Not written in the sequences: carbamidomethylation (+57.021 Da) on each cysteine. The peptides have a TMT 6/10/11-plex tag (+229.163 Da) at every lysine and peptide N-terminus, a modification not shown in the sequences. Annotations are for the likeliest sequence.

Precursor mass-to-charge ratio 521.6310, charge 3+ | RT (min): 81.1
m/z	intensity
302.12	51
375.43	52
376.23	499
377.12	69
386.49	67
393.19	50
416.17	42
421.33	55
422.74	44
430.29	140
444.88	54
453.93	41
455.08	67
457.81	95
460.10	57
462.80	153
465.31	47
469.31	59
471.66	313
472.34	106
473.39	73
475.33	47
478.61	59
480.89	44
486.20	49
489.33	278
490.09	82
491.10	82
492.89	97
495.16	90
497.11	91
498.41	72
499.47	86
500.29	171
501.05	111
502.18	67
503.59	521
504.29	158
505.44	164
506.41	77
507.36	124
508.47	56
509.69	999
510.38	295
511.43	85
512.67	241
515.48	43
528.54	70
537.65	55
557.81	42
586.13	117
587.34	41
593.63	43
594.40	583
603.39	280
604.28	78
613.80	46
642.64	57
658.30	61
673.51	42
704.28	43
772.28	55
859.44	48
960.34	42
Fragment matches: 376.23 [y1]; 377.12 [y1 iso1]; 430.29 [b2 or b6++]; 471.66 [b7-H2O++]; 489.33 [y2]; 594.40 [b9++]; 603.39 [y3]; 604.28 [y3 iso1]; 658.30 [b4]; 772.28 [b5]; 859.44 [b6]; 960.34 [b7]
Peptide call: EALDNSTNLK (secure)
Modifications: only the fixed ones
Calculated mass: 1561.8717 Da
Matched intensity: 30%
Bond coverage: 6 of 9
Taxon: Mus musculus
Order not fixed by the main ion series: E1-D4

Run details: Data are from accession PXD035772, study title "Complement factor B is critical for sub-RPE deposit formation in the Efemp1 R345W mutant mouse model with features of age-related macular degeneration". The biological source of the sample is Mus musculus. Proteins were proteolysed with trypsin. Spectra were acquired by CID fragmentation; the instrument was Orbitrap Fusion Lumos. Fragment tolerance: 0.5 m/z.